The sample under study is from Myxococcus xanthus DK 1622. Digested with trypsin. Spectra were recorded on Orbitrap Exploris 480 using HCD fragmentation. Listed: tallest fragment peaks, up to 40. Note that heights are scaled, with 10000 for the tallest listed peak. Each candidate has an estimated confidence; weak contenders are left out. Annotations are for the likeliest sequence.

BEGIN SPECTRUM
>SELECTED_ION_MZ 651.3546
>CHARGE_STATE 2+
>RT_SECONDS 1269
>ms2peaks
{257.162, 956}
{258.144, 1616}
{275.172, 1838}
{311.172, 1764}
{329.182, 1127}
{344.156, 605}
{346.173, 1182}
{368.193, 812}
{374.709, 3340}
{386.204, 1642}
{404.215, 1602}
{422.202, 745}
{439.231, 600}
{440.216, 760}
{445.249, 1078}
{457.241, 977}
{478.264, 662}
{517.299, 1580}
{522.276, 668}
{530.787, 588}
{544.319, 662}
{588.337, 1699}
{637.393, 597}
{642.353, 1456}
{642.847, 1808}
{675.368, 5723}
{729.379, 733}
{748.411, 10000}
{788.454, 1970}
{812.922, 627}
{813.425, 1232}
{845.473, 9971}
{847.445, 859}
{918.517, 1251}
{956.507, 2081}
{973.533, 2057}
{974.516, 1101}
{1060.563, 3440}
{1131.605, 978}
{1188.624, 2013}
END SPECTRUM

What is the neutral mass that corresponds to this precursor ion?
1300.695 Da = 2 × (m/z − 1.00728).

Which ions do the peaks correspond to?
[(275.172, "y2+"), (404.215, "y3+"), (517.299, "y4+"), (588.337, "y5+"), (675.368, "y6+"), (788.454, "y7+"), (845.473, "y8+"), (973.533, "y9+"), (1060.563, "y10+"), (530.787, "y10++"), (1131.605, "y11+"), (1188.624, "y12+"), (329.182, "b4+"), (457.241, "b5+"), (257.162, "y2-H2O+"), (258.144, "y2-NH3+"), (386.204, "y3-H2O+"), (956.507, "y9-NH3+"), (478.264, "y9-H2O++"), (522.276, "y10-NH3++"), (311.172, "b4-H2O+"), (439.231, "b5-H2O+"), (440.216, "b5-NH3+"), (642.353, "precursor-H2O++"), (642.847, "precursor-NH3++"), (344.156, "int GASQ")]

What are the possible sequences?
* LGASQGLSALEQK | 0.99